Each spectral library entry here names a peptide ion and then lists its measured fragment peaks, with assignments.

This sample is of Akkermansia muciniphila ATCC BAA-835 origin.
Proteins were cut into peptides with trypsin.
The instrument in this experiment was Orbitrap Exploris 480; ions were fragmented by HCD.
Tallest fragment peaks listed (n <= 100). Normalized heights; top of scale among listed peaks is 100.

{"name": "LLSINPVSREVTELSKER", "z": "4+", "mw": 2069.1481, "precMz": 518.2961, "peaks": [
  {"peak_mz": 101.071, "ab": 2},
  {"peak_mz": 102.055, "ab": 7, "ion": "E immonium"},
  {"peak_mz": 110.071, "ab": 17},
  {"peak_mz": 120.081, "ab": 3},
  {"peak_mz": 129.102, "ab": 16},
  {"peak_mz": 130.086, "ab": 3},
  {"peak_mz": 136.076, "ab": 3},
  {"peak_mz": 143.118, "ab": 3},
  {"peak_mz": 147.113, "ab": 3},
  {"peak_mz": 169.134, "ab": 2, "ion": "int PV-CO"},
  {"peak_mz": 171.113, "ab": 3},
  {"peak_mz": 173.128, "ab": 49, "ion": "int LS-CO"},
  {"peak_mz": 175.119, "ab": 6, "ion": "y1+"},
  {"peak_mz": 183.113, "ab": 2, "ion": "int LS-H2O"},
  {"peak_mz": 197.129, "ab": 2, "ion": "int PV"},
  {"peak_mz": 199.181, "ab": 43, "ion": "a2+"},
  {"peak_mz": 201.123, "ab": 18, "ion": "int LS"},
  {"peak_mz": 227.175, "ab": 13, "ion": "b2+"},
  {"peak_mz": 228.135, "ab": 4, "ion": "int IN"},
  {"peak_mz": 231.098, "ab": 2, "ion": "int TE"},
  {"peak_mz": 240.135, "ab": 2},
  {"peak_mz": 251.151, "ab": 2},
  {"peak_mz": 275.208, "ab": 2},
  {"peak_mz": 296.197, "ab": 4, "ion": "b3-H2O+"},
  {"peak_mz": 299.062, "ab": 2},
  {"peak_mz": 314.212, "ab": 4, "ion": "b3+"},
  {"peak_mz": 315.167, "ab": 6, "ion": "int SIN"},
  {"peak_mz": 316.690, "ab": 3, "ion": "y5++"},
  {"peak_mz": 386.242, "ab": 2},
  {"peak_mz": 387.713, "ab": 2},
  {"peak_mz": 416.264, "ab": 2},
  {"peak_mz": 428.268, "ab": 2},
  {"peak_mz": 431.734, "ab": 3, "ion": "y7++"},
  {"peak_mz": 432.252, "ab": 2, "ion": "y3+"},
  {"peak_mz": 447.240, "ab": 4},
  {"peak_mz": 468.244, "ab": 2},
  {"peak_mz": 470.304, "ab": 3},
  {"peak_mz": 502.757, "ab": 4},
  {"peak_mz": 509.277, "ab": 7},
  {"peak_mz": 510.615, "ab": 20, "ion": "y13+++"},
  {"peak_mz": 511.766, "ab": 2},
  {"peak_mz": 513.788, "ab": 2, "ion": "prec-H2O++++"},
  {"peak_mz": 520.298, "ab": 3},
  {"peak_mz": 523.273, "ab": 2},
  {"peak_mz": 528.951, "ab": 3},
  {"peak_mz": 537.280, "ab": 4, "ion": "y9-NH3++"},
  {"peak_mz": 542.955, "ab": 8},
  {"peak_mz": 548.629, "ab": 20, "ion": "y14+++"},
  {"peak_mz": 552.288, "ab": 2},
  {"peak_mz": 559.785, "ab": 3},
  {"peak_mz": 560.298, "ab": 2},
  {"peak_mz": 569.296, "ab": 3},
  {"peak_mz": 586.322, "ab": 2, "ion": "y15+++"},
  {"peak_mz": 609.327, "ab": 5},
  {"peak_mz": 609.997, "ab": 2},
  {"peak_mz": 615.333, "ab": 8, "ion": "y16+++"},
  {"peak_mz": 616.376, "ab": 4},
  {"peak_mz": 632.375, "ab": 7, "ion": "y5+"},
  {"peak_mz": 633.367, "ab": 2},
  {"peak_mz": 647.353, "ab": 2},
  {"peak_mz": 653.350, "ab": 3},
  {"peak_mz": 663.387, "ab": 3},
  {"peak_mz": 664.850, "ab": 2},
  {"peak_mz": 665.363, "ab": 2},
  {"peak_mz": 666.833, "ab": 5},
  {"peak_mz": 667.353, "ab": 12, "ion": "y11++"},
  {"peak_mz": 693.627, "ab": 2},
  {"peak_mz": 693.873, "ab": 2},
  {"peak_mz": 700.388, "ab": 2},
  {"peak_mz": 700.881, "ab": 2},
  {"peak_mz": 711.376, "ab": 3},
  {"peak_mz": 716.892, "ab": 9, "ion": "y12++"},
  {"peak_mz": 718.633, "ab": 2},
  {"peak_mz": 723.379, "ab": 3},
  {"peak_mz": 734.390, "ab": 2},
  {"peak_mz": 743.152, "ab": 2},
  {"peak_mz": 743.407, "ab": 3, "ion": "y6-H2O+"},
  {"peak_mz": 744.434, "ab": 4},
  {"peak_mz": 756.411, "ab": 3, "ion": "y13-H2O++"},
  {"peak_mz": 756.910, "ab": 8, "ion": "y13-NH3++"},
  {"peak_mz": 761.420, "ab": 4, "ion": "y6+"},
  {"peak_mz": 762.414, "ab": 2},
  {"peak_mz": 764.398, "ab": 2},
  {"peak_mz": 765.418, "ab": 100, "ion": "y13++"},
  {"peak_mz": 767.751, "ab": 2},
  {"peak_mz": 792.435, "ab": 2},
  {"peak_mz": 793.419, "ab": 3},
  {"peak_mz": 800.436, "ab": 2},
  {"peak_mz": 813.442, "ab": 3, "ion": "y14-H2O++"},
  {"peak_mz": 813.930, "ab": 7, "ion": "y14-NH3++"},
  {"peak_mz": 822.440, "ab": 69, "ion": "y14++"},
  {"peak_mz": 827.925, "ab": 8},
  {"peak_mz": 862.464, "ab": 7, "ion": "y7+"},
  {"peak_mz": 878.982, "ab": 5, "ion": "y15++"},
  {"peak_mz": 884.473, "ab": 5},
  {"peak_mz": 898.458, "ab": 2},
  {"peak_mz": 922.494, "ab": 5, "ion": "y16++"},
  {"peak_mz": 923.484, "ab": 2},
  {"peak_mz": 927.491, "ab": 4},
  {"peak_mz": 1012.507, "ab": 2}
]}
Confidence: almost certain

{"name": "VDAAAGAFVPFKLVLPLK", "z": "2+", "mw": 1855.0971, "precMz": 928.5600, "peaks": [
  {"peak_mz": 101.071, "ab": 8},
  {"peak_mz": 102.055, "ab": 5},
  {"peak_mz": 110.071, "ab": 7},
  {"peak_mz": 120.081, "ab": 14, "ion": "F immonium"},
  {"peak_mz": 129.102, "ab": 34, "ion": "y1-H2O+"},
  {"peak_mz": 130.086, "ab": 7, "ion": "y1-NH3+"},
  {"peak_mz": 136.076, "ab": 6},
  {"peak_mz": 143.082, "ab": 5, "ion": "int AA"},
  {"peak_mz": 147.113, "ab": 19, "ion": "y1+"},
  {"peak_mz": 169.098, "ab": 5},
  {"peak_mz": 175.120, "ab": 6},
  {"peak_mz": 183.149, "ab": 11, "ion": "int LP-CO"},
  {"peak_mz": 187.071, "ab": 5, "ion": "int DA"},
  {"peak_mz": 211.144, "ab": 10, "ion": "int LP"},
  {"peak_mz": 215.103, "ab": 24, "ion": "b2+"},
  {"peak_mz": 242.150, "ab": 6},
  {"peak_mz": 244.166, "ab": 9},
  {"peak_mz": 258.109, "ab": 20, "ion": "int DAA"},
  {"peak_mz": 260.197, "ab": 5, "ion": "y2+"},
  {"peak_mz": 271.141, "ab": 5, "ion": "int AAAG"},
  {"peak_mz": 276.134, "ab": 5, "ion": "int GAF"},
  {"peak_mz": 286.140, "ab": 52, "ion": "b3+"},
  {"peak_mz": 312.156, "ab": 7},
  {"peak_mz": 329.144, "ab": 25, "ion": "int DAAA"},
  {"peak_mz": 329.193, "ab": 6},
  {"peak_mz": 342.176, "ab": 5},
  {"peak_mz": 355.197, "ab": 6},
  {"peak_mz": 357.178, "ab": 27, "ion": "b4+"},
  {"peak_mz": 357.249, "ab": 71, "ion": "y3+"},
  {"peak_mz": 373.227, "ab": 17, "ion": "int PFK"},
  {"peak_mz": 383.193, "ab": 11},
  {"peak_mz": 386.164, "ab": 10},
  {"peak_mz": 400.221, "ab": 6, "ion": "a5+"},
  {"peak_mz": 414.200, "ab": 7},
  {"peak_mz": 428.214, "ab": 10, "ion": "b5+"},
  {"peak_mz": 440.216, "ab": 6},
  {"peak_mz": 446.240, "ab": 6},
  {"peak_mz": 457.199, "ab": 17},
  {"peak_mz": 467.225, "ab": 6, "ion": "b6-H2O+"},
  {"peak_mz": 470.334, "ab": 24, "ion": "y4+"},
  {"peak_mz": 485.234, "ab": 13, "ion": "b6+"},
  {"peak_mz": 486.309, "ab": 7, "ion": "int PFKL"},
  {"peak_mz": 489.239, "ab": 5},
  {"peak_mz": 511.253, "ab": 5},
  {"peak_mz": 517.275, "ab": 5},
  {"peak_mz": 527.855, "ab": 9, "ion": "y9++"},
  {"peak_mz": 528.268, "ab": 5},
  {"peak_mz": 538.263, "ab": 6, "ion": "b7-H2O+"},
  {"peak_mz": 542.330, "ab": 5},
  {"peak_mz": 556.272, "ab": 23, "ion": "b7+"},
  {"peak_mz": 569.402, "ab": 6, "ion": "y5+"},
  {"peak_mz": 585.378, "ab": 14, "ion": "int PFKLV"},
  {"peak_mz": 604.272, "ab": 10},
  {"peak_mz": 613.374, "ab": 6},
  {"peak_mz": 632.291, "ab": 5},
  {"peak_mz": 675.349, "ab": 6, "ion": "a8+"},
  {"peak_mz": 682.491, "ab": 6, "ion": "y6+"},
  {"peak_mz": 685.330, "ab": 6, "ion": "b8-H2O+"},
  {"peak_mz": 698.461, "ab": 60, "ion": "int PFKLVL"},
  {"peak_mz": 703.342, "ab": 26, "ion": "b8+"},
  {"peak_mz": 714.953, "ab": 8, "ion": "y13++"},
  {"peak_mz": 726.458, "ab": 6},
  {"peak_mz": 727.461, "ab": 7},
  {"peak_mz": 750.475, "ab": 10, "ion": "y14++"},
  {"peak_mz": 750.974, "ab": 10, "ion": "y14++ iso1"},
  {"peak_mz": 785.993, "ab": 7, "ion": "y15++"},
  {"peak_mz": 787.425, "ab": 6},
  {"peak_mz": 797.531, "ab": 12},
  {"peak_mz": 802.410, "ab": 14, "ion": "b9+"},
  {"peak_mz": 821.515, "ab": 9, "ion": "y16++"},
  {"peak_mz": 822.011, "ab": 10, "ion": "y16++ iso1"},
  {"peak_mz": 860.505, "ab": 5},
  {"peak_mz": 886.490, "ab": 7},
  {"peak_mz": 887.497, "ab": 7},
  {"peak_mz": 908.623, "ab": 6},
  {"peak_mz": 944.608, "ab": 9},
  {"peak_mz": 945.593, "ab": 6},
  {"peak_mz": 959.574, "ab": 7},
  {"peak_mz": 967.601, "ab": 5},
  {"peak_mz": 968.605, "ab": 7},
  {"peak_mz": 1045.564, "ab": 5},
  {"peak_mz": 1046.548, "ab": 5},
  {"peak_mz": 1054.705, "ab": 100, "ion": "y9+"},
  {"peak_mz": 1056.729, "ab": 11},
  {"peak_mz": 1072.590, "ab": 14},
  {"peak_mz": 1073.559, "ab": 23},
  {"peak_mz": 1143.697, "ab": 7},
  {"peak_mz": 1153.773, "ab": 27, "ion": "y10+"},
  {"peak_mz": 1157.687, "ab": 6},
  {"peak_mz": 1158.034, "ab": 7},
  {"peak_mz": 1287.711, "ab": 5, "ion": "b13+"},
  {"peak_mz": 1300.841, "ab": 32, "ion": "y11+"},
  {"peak_mz": 1371.883, "ab": 10, "ion": "y12+"},
  {"peak_mz": 1372.877, "ab": 11, "ion": "y12+ iso1"},
  {"peak_mz": 1386.780, "ab": 7, "ion": "b14+"},
  {"peak_mz": 1387.777, "ab": 8, "ion": "b14+ iso1"},
  {"peak_mz": 1428.899, "ab": 34, "ion": "y13+"},
  {"peak_mz": 1499.906, "ab": 24},
  {"peak_mz": 1500.916, "ab": 28},
  {"peak_mz": 1501.898, "ab": 7}
]}
Confidence: almost certain

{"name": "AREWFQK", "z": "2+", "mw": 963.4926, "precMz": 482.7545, "peaks": [
  {"peak_mz": 101.071, "ab": 22, "ion": "Q immonium"},
  {"peak_mz": 101.107, "ab": 2, "ion": "K immonium"},
  {"peak_mz": 102.055, "ab": 4, "ion": "E immonium"},
  {"peak_mz": 110.071, "ab": 9},
  {"peak_mz": 120.081, "ab": 26, "ion": "F immonium"},
  {"peak_mz": 129.067, "ab": 3},
  {"peak_mz": 129.102, "ab": 100, "ion": "y1-H2O+"},
  {"peak_mz": 130.066, "ab": 6},
  {"peak_mz": 130.086, "ab": 26, "ion": "y1-NH3+"},
  {"peak_mz": 136.076, "ab": 15},
  {"peak_mz": 141.102, "ab": 4},
  {"peak_mz": 147.113, "ab": 36, "ion": "y1+"},
  {"peak_mz": 159.091, "ab": 3, "ion": "W immonium"},
  {"peak_mz": 165.102, "ab": 2},
  {"peak_mz": 169.097, "ab": 4},
  {"peak_mz": 173.128, "ab": 3},
  {"peak_mz": 175.119, "ab": 7},
  {"peak_mz": 187.144, "ab": 3},
  {"peak_mz": 197.128, "ab": 2},
  {"peak_mz": 198.087, "ab": 2},
  {"peak_mz": 209.139, "ab": 3},
  {"peak_mz": 211.119, "ab": 8, "ion": "b2-NH3+"},
  {"peak_mz": 213.124, "ab": 4},
  {"peak_mz": 222.124, "ab": 3},
  {"peak_mz": 228.146, "ab": 5, "ion": "b2+"},
  {"peak_mz": 232.112, "ab": 5},
  {"peak_mz": 235.120, "ab": 6},
  {"peak_mz": 239.150, "ab": 3},
  {"peak_mz": 240.134, "ab": 14},
  {"peak_mz": 242.186, "ab": 2},
  {"peak_mz": 244.112, "ab": 2},
  {"peak_mz": 257.161, "ab": 10, "ion": "y2-H2O+"},
  {"peak_mz": 258.144, "ab": 25, "ion": "y2-NH3+"},
  {"peak_mz": 272.138, "ab": 3, "ion": "b4++"},
  {"peak_mz": 275.171, "ab": 7, "ion": "y2+"},
  {"peak_mz": 276.132, "ab": 3, "ion": "int FQ"},
  {"peak_mz": 279.161, "ab": 2},
  {"peak_mz": 290.114, "ab": 5},
  {"peak_mz": 308.123, "ab": 3},
  {"peak_mz": 309.162, "ab": 2},
  {"peak_mz": 323.164, "ab": 4},
  {"peak_mz": 329.195, "ab": 2, "ion": "a3+"},
  {"peak_mz": 331.674, "ab": 24},
  {"peak_mz": 340.167, "ab": 4},
  {"peak_mz": 345.674, "ab": 3, "ion": "b5++"},
  {"peak_mz": 349.190, "ab": 2},
  {"peak_mz": 354.184, "ab": 2},
  {"peak_mz": 357.188, "ab": 10, "ion": "b3+"},
  {"peak_mz": 374.217, "ab": 4},
  {"peak_mz": 375.214, "ab": 3},
  {"peak_mz": 387.201, "ab": 4},
  {"peak_mz": 422.239, "ab": 6, "ion": "y3+"},
  {"peak_mz": 431.238, "ab": 5},
  {"peak_mz": 465.235, "ab": 2},
  {"peak_mz": 465.733, "ab": 2},
  {"peak_mz": 470.294, "ab": 5},
  {"peak_mz": 473.754, "ab": 3},
  {"peak_mz": 474.241, "ab": 38, "ion": "prec-NH3++"},
  {"peak_mz": 490.739, "ab": 3},
  {"peak_mz": 515.273, "ab": 10, "ion": "a4+"},
  {"peak_mz": 516.287, "ab": 3},
  {"peak_mz": 518.821, "ab": 13},
  {"peak_mz": 526.241, "ab": 3, "ion": "b4-NH3+"},
  {"peak_mz": 539.268, "ab": 2},
  {"peak_mz": 540.289, "ab": 5},
  {"peak_mz": 542.277, "ab": 2},
  {"peak_mz": 543.267, "ab": 40, "ion": "b4+"},
  {"peak_mz": 554.336, "ab": 2},
  {"peak_mz": 557.317, "ab": 6},
  {"peak_mz": 561.276, "ab": 6},
  {"peak_mz": 576.350, "ab": 2},
  {"peak_mz": 583.363, "ab": 5},
  {"peak_mz": 584.358, "ab": 4},
  {"peak_mz": 602.865, "ab": 5},
  {"peak_mz": 608.319, "ab": 4, "ion": "y4+"},
  {"peak_mz": 624.331, "ab": 2},
  {"peak_mz": 662.341, "ab": 47, "ion": "a5+"},
  {"peak_mz": 673.316, "ab": 3, "ion": "b5-NH3+"},
  {"peak_mz": 679.341, "ab": 3},
  {"peak_mz": 689.437, "ab": 3},
  {"peak_mz": 690.336, "ab": 93, "ion": "b5+"},
  {"peak_mz": 707.362, "ab": 17},
  {"peak_mz": 723.380, "ab": 3},
  {"peak_mz": 729.460, "ab": 5},
  {"peak_mz": 737.359, "ab": 4, "ion": "y5+"},
  {"peak_mz": 742.437, "ab": 2},
  {"peak_mz": 743.441, "ab": 3},
  {"peak_mz": 750.366, "ab": 4},
  {"peak_mz": 790.401, "ab": 23, "ion": "a6+"},
  {"peak_mz": 791.390, "ab": 16},
  {"peak_mz": 802.535, "ab": 5},
  {"peak_mz": 818.395, "ab": 50, "ion": "b6+"},
  {"peak_mz": 819.387, "ab": 31},
  {"peak_mz": 828.522, "ab": 2},
  {"peak_mz": 835.420, "ab": 6},
  {"peak_mz": 836.409, "ab": 15},
  {"peak_mz": 837.401, "ab": 3},
  {"peak_mz": 843.419, "ab": 3},
  {"peak_mz": 850.428, "ab": 2},
  {"peak_mz": 939.572, "ab": 2}
]}
Confidence: almost certain

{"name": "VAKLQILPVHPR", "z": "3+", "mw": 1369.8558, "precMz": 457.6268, "peaks": [
  {"peak_mz": 102.056, "ab": 1},
  {"peak_mz": 104.053, "ab": 1},
  {"peak_mz": 110.071, "ab": 18, "ion": "H immonium"},
  {"peak_mz": 120.081, "ab": 5},
  {"peak_mz": 129.102, "ab": 27},
  {"peak_mz": 130.086, "ab": 4},
  {"peak_mz": 136.076, "ab": 2},
  {"peak_mz": 143.118, "ab": 4, "ion": "a2+"},
  {"peak_mz": 147.113, "ab": 6},
  {"peak_mz": 155.117, "ab": 4},
  {"peak_mz": 169.133, "ab": 4, "ion": "int PV-CO"},
  {"peak_mz": 171.113, "ab": 3, "ion": "b2+"},
  {"peak_mz": 175.119, "ab": 6, "ion": "y1+"},
  {"peak_mz": 183.113, "ab": 7},
  {"peak_mz": 185.165, "ab": 7},
  {"peak_mz": 197.129, "ab": 2, "ion": "int PV"},
  {"peak_mz": 197.165, "ab": 1},
  {"peak_mz": 199.108, "ab": 2},
  {"peak_mz": 200.139, "ab": 45, "ion": "int AK"},
  {"peak_mz": 205.118, "ab": 4, "ion": "y3++"},
  {"peak_mz": 213.160, "ab": 3},
  {"peak_mz": 214.158, "ab": 2},
  {"peak_mz": 218.150, "ab": 3},
  {"peak_mz": 227.103, "ab": 2},
  {"peak_mz": 228.134, "ab": 7},
  {"peak_mz": 239.113, "ab": 3},
  {"peak_mz": 242.150, "ab": 7, "ion": "int LQ"},
  {"peak_mz": 248.168, "ab": 1},
  {"peak_mz": 255.145, "ab": 2, "ion": "y2-NH3+"},
  {"peak_mz": 265.130, "ab": 1},
  {"peak_mz": 267.109, "ab": 5},
  {"peak_mz": 270.680, "ab": 2, "ion": "b5++"},
  {"peak_mz": 272.172, "ab": 11, "ion": "y2+"},
  {"peak_mz": 299.208, "ab": 1, "ion": "b3+"},
  {"peak_mz": 303.179, "ab": 13, "ion": "y5++"},
  {"peak_mz": 304.711, "ab": 3},
  {"peak_mz": 313.223, "ab": 7, "ion": "int AKL"},
  {"peak_mz": 327.220, "ab": 2, "ion": "b6++"},
  {"peak_mz": 334.187, "ab": 3, "ion": "int PVH"},
  {"peak_mz": 344.676, "ab": 38},
  {"peak_mz": 349.165, "ab": 1},
  {"peak_mz": 355.233, "ab": 5, "ion": "int LQI"},
  {"peak_mz": 356.173, "ab": 7},
  {"peak_mz": 359.721, "ab": 2, "ion": "y6++"},
  {"peak_mz": 370.248, "ab": 2, "ion": "int KLQ"},
  {"peak_mz": 380.194, "ab": 2},
  {"peak_mz": 392.204, "ab": 2, "ion": "y3-NH3+"},
  {"peak_mz": 394.279, "ab": 2, "ion": "b4-H2O+"},
  {"peak_mz": 400.924, "ab": 3, "ion": "y10+++"},
  {"peak_mz": 409.231, "ab": 14, "ion": "y3+"},
  {"peak_mz": 412.295, "ab": 4, "ion": "b4+"},
  {"peak_mz": 439.243, "ab": 1},
  {"peak_mz": 462.249, "ab": 10},
  {"peak_mz": 471.292, "ab": 3},
  {"peak_mz": 471.782, "ab": 2, "ion": "y8-NH3++"},
  {"peak_mz": 483.330, "ab": 4, "ion": "int KLQI"},
  {"peak_mz": 484.327, "ab": 2},
  {"peak_mz": 498.339, "ab": 5},
  {"peak_mz": 502.283, "ab": 2},
  {"peak_mz": 508.299, "ab": 8, "ion": "y4+"},
  {"peak_mz": 512.236, "ab": 2},
  {"peak_mz": 523.331, "ab": 2},
  {"peak_mz": 537.338, "ab": 1},
  {"peak_mz": 540.351, "ab": 16, "ion": "b5+"},
  {"peak_mz": 554.366, "ab": 4},
  {"peak_mz": 571.357, "ab": 2},
  {"peak_mz": 572.364, "ab": 4},
  {"peak_mz": 582.362, "ab": 2},
  {"peak_mz": 588.325, "ab": 4, "ion": "y5-NH3+"},
  {"peak_mz": 591.292, "ab": 10},
  {"peak_mz": 596.419, "ab": 2},
  {"peak_mz": 600.882, "ab": 3, "ion": "y10++"},
  {"peak_mz": 605.352, "ab": 100, "ion": "y5+"},
  {"peak_mz": 608.410, "ab": 2},
  {"peak_mz": 624.318, "ab": 2},
  {"peak_mz": 625.318, "ab": 3},
  {"peak_mz": 625.423, "ab": 3},
  {"peak_mz": 636.404, "ab": 5, "ion": "y11++"},
  {"peak_mz": 645.408, "ab": 4},
  {"peak_mz": 647.401, "ab": 3},
  {"peak_mz": 648.396, "ab": 1},
  {"peak_mz": 653.435, "ab": 26, "ion": "b6+"},
  {"peak_mz": 667.451, "ab": 2},
  {"peak_mz": 671.313, "ab": 3},
  {"peak_mz": 683.390, "ab": 1},
  {"peak_mz": 688.344, "ab": 77},
  {"peak_mz": 696.355, "ab": 4},
  {"peak_mz": 700.400, "ab": 5},
  {"peak_mz": 701.403, "ab": 16, "ion": "y6-NH3+"},
  {"peak_mz": 716.446, "ab": 14},
  {"peak_mz": 718.434, "ab": 11, "ion": "y6+"},
  {"peak_mz": 743.369, "ab": 2},
  {"peak_mz": 766.526, "ab": 3, "ion": "b7+"},
  {"peak_mz": 767.386, "ab": 2},
  {"peak_mz": 776.443, "ab": 5},
  {"peak_mz": 800.478, "ab": 3},
  {"peak_mz": 811.414, "ab": 3},
  {"peak_mz": 831.519, "ab": 6, "ion": "y7+"},
  {"peak_mz": 959.569, "ab": 3, "ion": "y8+"},
  {"peak_mz": 1072.657, "ab": 1, "ion": "y9+"}
]}
Confidence: almost certain

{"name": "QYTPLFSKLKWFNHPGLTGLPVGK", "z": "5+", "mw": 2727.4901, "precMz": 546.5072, "peaks": [
  {"peak_mz": 101.071, "ab": 8, "ion": "a1+"},
  {"peak_mz": 110.071, "ab": 6, "ion": "H immonium"},
  {"peak_mz": 120.081, "ab": 12, "ion": "F immonium"},
  {"peak_mz": 129.102, "ab": 25, "ion": "y1-H2O+"},
  {"peak_mz": 136.076, "ab": 8, "ion": "Y immonium"},
  {"peak_mz": 147.112, "ab": 8, "ion": "y1+"},
  {"peak_mz": 155.082, "ab": 4, "ion": "int PG"},
  {"peak_mz": 159.092, "ab": 4, "ion": "W immonium"},
  {"peak_mz": 169.133, "ab": 15, "ion": "int PV-CO"},
  {"peak_mz": 183.149, "ab": 8, "ion": "int PL-CO"},
  {"peak_mz": 186.124, "ab": 8, "ion": "y2-H2O+"},
  {"peak_mz": 197.129, "ab": 9, "ion": "int PV"},
  {"peak_mz": 200.631, "ab": 64, "ion": "y4++"},
  {"peak_mz": 204.134, "ab": 44, "ion": "y2+"},
  {"peak_mz": 211.144, "ab": 5, "ion": "int PL"},
  {"peak_mz": 244.093, "ab": 4},
  {"peak_mz": 246.124, "ab": 5},
  {"peak_mz": 247.108, "ab": 13},
  {"peak_mz": 254.151, "ab": 6, "ion": "int PVG"},
  {"peak_mz": 264.134, "ab": 11, "ion": "a2+"},
  {"peak_mz": 268.166, "ab": 4, "ion": "int PGL"},
  {"peak_mz": 272.161, "ab": 7, "ion": "int GLT"},
  {"peak_mz": 274.118, "ab": 6, "ion": "b2-H2O+"},
  {"peak_mz": 275.101, "ab": 6, "ion": "b2-NH3+"},
  {"peak_mz": 292.130, "ab": 7, "ion": "b2+"},
  {"peak_mz": 303.203, "ab": 25, "ion": "y3+"},
  {"peak_mz": 375.166, "ab": 10, "ion": "b3-H2O+"},
  {"peak_mz": 376.150, "ab": 11, "ion": "b3-NH3+"},
  {"peak_mz": 382.247, "ab": 6, "ion": "y4-H2O+"},
  {"peak_mz": 393.176, "ab": 7, "ion": "b3+"},
  {"peak_mz": 400.255, "ab": 100, "ion": "y4+"},
  {"peak_mz": 426.238, "ab": 7, "ion": "int PGLTG"},
  {"peak_mz": 433.226, "ab": 4},
  {"peak_mz": 469.788, "ab": 14, "ion": "y10++"},
  {"peak_mz": 518.295, "ab": 5},
  {"peak_mz": 550.298, "ab": 5},
  {"peak_mz": 550.541, "ab": 4},
  {"peak_mz": 553.310, "ab": 5},
  {"peak_mz": 570.362, "ab": 11, "ion": "y6+"},
  {"peak_mz": 572.299, "ab": 5},
  {"peak_mz": 573.327, "ab": 4},
  {"peak_mz": 580.333, "ab": 4},
  {"peak_mz": 582.318, "ab": 6},
  {"peak_mz": 584.837, "ab": 5},
  {"peak_mz": 585.090, "ab": 8},
  {"peak_mz": 585.340, "ab": 7},
  {"peak_mz": 586.293, "ab": 6, "ion": "b5-NH3+"},
  {"peak_mz": 591.647, "ab": 8},
  {"peak_mz": 594.834, "ab": 4, "ion": "b10-H2O++"},
  {"peak_mz": 595.332, "ab": 5, "ion": "y12++"},
  {"peak_mz": 602.668, "ab": 5},
  {"peak_mz": 608.670, "ab": 10},
  {"peak_mz": 616.367, "ab": 4},
  {"peak_mz": 637.344, "ab": 5},
  {"peak_mz": 637.668, "ab": 4},
  {"peak_mz": 643.009, "ab": 12},
  {"peak_mz": 643.338, "ab": 16},
  {"peak_mz": 658.691, "ab": 5},
  {"peak_mz": 671.399, "ab": 12, "ion": "y7+"},
  {"peak_mz": 671.704, "ab": 14},
  {"peak_mz": 680.705, "ab": 5},
  {"peak_mz": 681.036, "ab": 9},
  {"peak_mz": 681.366, "ab": 13},
  {"peak_mz": 686.402, "ab": 5},
  {"peak_mz": 687.884, "ab": 5, "ion": "b11-H2O++"},
  {"peak_mz": 688.391, "ab": 8, "ion": "b11-H2O++ iso1"},
  {"peak_mz": 688.893, "ab": 9, "ion": "b11-H2O++ iso2"},
  {"peak_mz": 699.888, "ab": 7},
  {"peak_mz": 708.713, "ab": 6},
  {"peak_mz": 709.395, "ab": 13, "ion": "y19+++"},
  {"peak_mz": 714.388, "ab": 4},
  {"peak_mz": 718.720, "ab": 5},
  {"peak_mz": 727.388, "ab": 14},
  {"peak_mz": 727.719, "ab": 23},
  {"peak_mz": 733.388, "ab": 29},
  {"peak_mz": 738.918, "ab": 4},
  {"peak_mz": 739.417, "ab": 6},
  {"peak_mz": 747.433, "ab": 5},
  {"peak_mz": 750.408, "ab": 4},
  {"peak_mz": 761.917, "ab": 4, "ion": "y14++"},
  {"peak_mz": 762.420, "ab": 8},
  {"peak_mz": 779.446, "ab": 6, "ion": "y21+++"},
  {"peak_mz": 795.956, "ab": 4},
  {"peak_mz": 807.436, "ab": 6},
  {"peak_mz": 819.455, "ab": 5},
  {"peak_mz": 826.453, "ab": 4},
  {"peak_mz": 841.509, "ab": 5, "ion": "y9+"},
  {"peak_mz": 878.461, "ab": 4},
  {"peak_mz": 886.970, "ab": 6, "ion": "b14-H2O++"},
  {"peak_mz": 887.463, "ab": 15, "ion": "b14-NH3++"},
  {"peak_mz": 903.501, "ab": 6},
  {"peak_mz": 912.502, "ab": 15},
  {"peak_mz": 938.570, "ab": 7, "ion": "y10+"},
  {"peak_mz": 954.526, "ab": 5},
  {"peak_mz": 963.029, "ab": 6},
  {"peak_mz": 969.037, "ab": 4},
  {"peak_mz": 1010.491, "ab": 4},
  {"peak_mz": 1021.574, "ab": 4},
  {"peak_mz": 1100.085, "ab": 8, "ion": "b19-NH3++"},
  {"peak_mz": 1101.065, "ab": 4}
]}
Confidence: almost certain